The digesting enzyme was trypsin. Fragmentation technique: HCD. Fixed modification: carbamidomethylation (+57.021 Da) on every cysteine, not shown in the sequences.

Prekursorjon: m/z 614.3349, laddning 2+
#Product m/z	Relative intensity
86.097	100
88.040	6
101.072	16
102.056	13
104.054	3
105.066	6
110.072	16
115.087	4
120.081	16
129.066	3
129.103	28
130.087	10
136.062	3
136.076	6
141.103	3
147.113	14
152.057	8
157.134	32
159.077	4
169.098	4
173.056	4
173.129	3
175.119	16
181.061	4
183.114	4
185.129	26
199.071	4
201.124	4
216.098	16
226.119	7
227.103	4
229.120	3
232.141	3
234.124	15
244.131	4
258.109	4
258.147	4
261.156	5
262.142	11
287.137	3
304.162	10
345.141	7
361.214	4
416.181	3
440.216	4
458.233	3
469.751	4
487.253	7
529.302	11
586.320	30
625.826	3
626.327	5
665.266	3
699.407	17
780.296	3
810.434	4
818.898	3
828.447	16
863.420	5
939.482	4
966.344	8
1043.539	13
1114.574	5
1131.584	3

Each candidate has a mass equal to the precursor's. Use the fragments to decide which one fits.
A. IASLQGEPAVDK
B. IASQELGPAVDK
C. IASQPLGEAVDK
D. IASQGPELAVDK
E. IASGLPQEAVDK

(B)

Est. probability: 99%
Peak assignments: 86.097 [L/I immonium] | 88.040 [D immonium] | 101.072 [Q immonium] | 102.056 [E immonium] | 129.103 [y1-H2O] | 130.087 [y1-NH3] | 141.103 [internal-PA-CO] | 147.113 [y1] | 157.134 [a2] | 159.077 [internal-AS] | 169.098 [internal-PA] | 185.129 [b2] | 216.098 [internal-SQ] | 226.119 [internal-GPA] | 244.131 [y2-H2O] | 258.109 [internal-QE] | 262.142 [y2] | 287.137 [internal-ASQ] | 345.141 [internal-SQE] | 361.214 [y3] | 416.181 [internal-ASQE] | 469.751 [y9-H2O(2+)] | 529.302 [y5] | 586.320 [y6] | 699.407 [y7] | 810.434 [y8-H2O] | 828.447 [y8] | 939.482 [y9-NH3] | 1043.539 [y10] | 1114.574 [y11]